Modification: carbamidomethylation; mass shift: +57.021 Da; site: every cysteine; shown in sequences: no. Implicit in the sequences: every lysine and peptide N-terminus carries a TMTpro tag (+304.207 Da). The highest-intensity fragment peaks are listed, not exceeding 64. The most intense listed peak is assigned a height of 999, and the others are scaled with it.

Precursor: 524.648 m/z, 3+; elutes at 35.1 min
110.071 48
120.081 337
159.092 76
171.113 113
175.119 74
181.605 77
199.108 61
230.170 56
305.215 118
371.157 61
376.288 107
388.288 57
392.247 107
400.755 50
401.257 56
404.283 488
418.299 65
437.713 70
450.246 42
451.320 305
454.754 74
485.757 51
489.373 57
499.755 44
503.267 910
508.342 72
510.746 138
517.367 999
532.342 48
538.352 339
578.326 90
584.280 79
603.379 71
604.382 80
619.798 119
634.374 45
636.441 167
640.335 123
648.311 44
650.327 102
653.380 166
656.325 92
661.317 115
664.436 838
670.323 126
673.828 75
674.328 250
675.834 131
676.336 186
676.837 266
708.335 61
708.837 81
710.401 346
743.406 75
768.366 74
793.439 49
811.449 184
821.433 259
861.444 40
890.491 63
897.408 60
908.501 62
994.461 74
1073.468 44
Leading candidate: VIFPTGDSK
Match confidence: 0.99
Mods: only the fixed ones | Elemental formula: C60[13C]14H120N12[15N]4O20 | Calculated mass: 1570.9216 Da | Share of listed intensity explained: 51% | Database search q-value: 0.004 | From protein: DNA-directed RNA polymerase II subunit RPB1 (Polr2a, P08775) | Position in protein: 968-976 | Species: Mus musculus | Measured neutral mass: 1570.922 Da | Stretches of unproven order: none
Assigned peaks:
m/z 451.320: y1
m/z 538.352: y2
m/z 653.380: y3
m/z 710.401: y4
m/z 811.449: y5
m/z 908.501: y6
m/z 454.754: y6²⁺
m/z 404.283: b1
m/z 517.367: b2
m/z 664.436: b3
m/z 793.439: y5-H2O
m/z 890.491: y6-H2O
m/z 376.288: a1
m/z 489.373: a2
m/z 636.441: a3
m/z 171.113: int(PT-CO)
m/z 199.108: int(PT)
m/z 371.157: int(PTGD)
m/z 120.081: immonium F
m/z 305.215: tag ion

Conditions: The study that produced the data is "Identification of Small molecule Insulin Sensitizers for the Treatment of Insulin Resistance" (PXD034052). Origin (species): Mus musculus. The sample: multiplex: pooled TMTpro-16plex channels of mixed experimental conditions. The proteins were cleaved with trypsin. The instrument was Orbitrap Eclipse, and the fragmentation method was HCD.